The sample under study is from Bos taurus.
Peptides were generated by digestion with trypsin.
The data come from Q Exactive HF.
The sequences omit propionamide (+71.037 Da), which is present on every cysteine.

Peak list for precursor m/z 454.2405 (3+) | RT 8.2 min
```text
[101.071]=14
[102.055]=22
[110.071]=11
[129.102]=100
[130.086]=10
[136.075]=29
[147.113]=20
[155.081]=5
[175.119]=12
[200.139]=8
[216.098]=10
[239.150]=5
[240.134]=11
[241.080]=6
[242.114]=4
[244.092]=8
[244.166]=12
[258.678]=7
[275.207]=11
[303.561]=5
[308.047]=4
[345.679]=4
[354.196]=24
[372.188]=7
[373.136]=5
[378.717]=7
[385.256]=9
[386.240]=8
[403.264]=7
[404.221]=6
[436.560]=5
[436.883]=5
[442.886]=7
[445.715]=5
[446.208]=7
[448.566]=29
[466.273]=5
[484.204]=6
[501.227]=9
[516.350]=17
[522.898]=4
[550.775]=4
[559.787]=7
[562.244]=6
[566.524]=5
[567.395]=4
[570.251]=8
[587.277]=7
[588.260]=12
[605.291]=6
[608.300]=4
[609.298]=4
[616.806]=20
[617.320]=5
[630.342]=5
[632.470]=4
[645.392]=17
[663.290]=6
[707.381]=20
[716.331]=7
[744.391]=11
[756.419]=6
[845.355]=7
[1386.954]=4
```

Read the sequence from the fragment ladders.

The precursor has m/z 454.2405 and charge 3+, which gives a neutral mass of 1359.700 Da.

y ladder, read from the C-terminal end, beginning with water plus a proton (19.018):
y1 147.113: +128.095 = K
y2 275.207: +128.094 = K
y3 403.264: +128.057 = Q
y4 516.350: +113.086 = L/I
y5 645.392: +129.042 = E
Whole peptide (MH+) minus the last y ion: 715.31 = a stretch that the mass alone does not identify

Stepping through the b ions from the N-terminus, beginning from a proton (1.007):
b ion 372.188: +371.181 = a stretch that the mass alone does not identify
b ion 501.227: +129.039 = E
b ion 588.260: +87.033 = S
b ion 716.331: +128.071 = Q
b ion 845.355: +129.024 = E

Sequence with mass gaps: (371.181 Da)ESQELQKK. L = Leu or Ile.

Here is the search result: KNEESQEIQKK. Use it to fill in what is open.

371.181 Da is KNE, whose residues add up to 371.180.
Calculated mass 1359.699 Da; observed 1359.700 Da.

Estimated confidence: 99%
Matched peaks: 101.071 Q immonium, 102.055 E immonium, 129.102 y1-H2O, 130.086 y1-NH3, 147.113 y1, 242.114 b4-H2O²⁺, 258.678 y4²⁺, 275.207 y2, 372.188 b3, 373.136 NEE internal, 378.717 y6-NH3²⁺, 385.256 y3-H2O, 386.240 y3-NH3, 403.264 y3, 448.566 parent-NH3³⁺, 484.204 b4-NH3, 501.227 b4, 516.350 y4, 550.775 y9-H2O²⁺, 559.787 y9²⁺, 570.251 b5-H2O, 588.260 b5, 608.300 y10-NH3²⁺, 616.806 y10²⁺, 645.392 y5, 716.331 b6, 756.419 y6-NH3, 845.355 b7